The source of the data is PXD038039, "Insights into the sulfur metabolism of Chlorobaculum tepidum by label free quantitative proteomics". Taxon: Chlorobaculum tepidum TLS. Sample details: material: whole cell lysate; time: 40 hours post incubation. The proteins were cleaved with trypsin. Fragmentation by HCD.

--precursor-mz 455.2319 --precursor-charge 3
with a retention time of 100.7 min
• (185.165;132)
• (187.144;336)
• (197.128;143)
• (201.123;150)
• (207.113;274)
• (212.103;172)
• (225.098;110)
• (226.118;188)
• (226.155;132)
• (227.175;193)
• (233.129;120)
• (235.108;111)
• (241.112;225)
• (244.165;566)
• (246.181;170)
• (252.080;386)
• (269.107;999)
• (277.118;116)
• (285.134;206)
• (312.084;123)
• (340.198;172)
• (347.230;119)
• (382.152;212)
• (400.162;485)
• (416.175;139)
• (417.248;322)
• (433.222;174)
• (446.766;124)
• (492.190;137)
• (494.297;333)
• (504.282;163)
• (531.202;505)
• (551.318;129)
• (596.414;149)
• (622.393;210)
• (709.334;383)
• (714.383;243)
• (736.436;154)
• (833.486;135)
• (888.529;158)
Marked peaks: 241.112 a2; 246.181 y2; 269.107 b2; 340.198 internal PNK; 347.230 y3; 400.162 internal HFD; 416.175 b3; 417.248 y7++; 494.297 y4; 531.202 b4; 622.393 y5; 736.436 y6; 833.486 y7
Call: MHFDPNKFTVK (0.99)
PTMs: none | Elemental formula: C63H94N16O16S | Monoisotopic mass: 1362.6754 Da | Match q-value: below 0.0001 | From protein: Probable chaperone protein ClpB 2 (clpB2, Q8KA87) | Position in protein: 1-11 | Protein's organism: Chlorobaculum tepidum | Residues the ladder does not order: M1-H2, V10-K11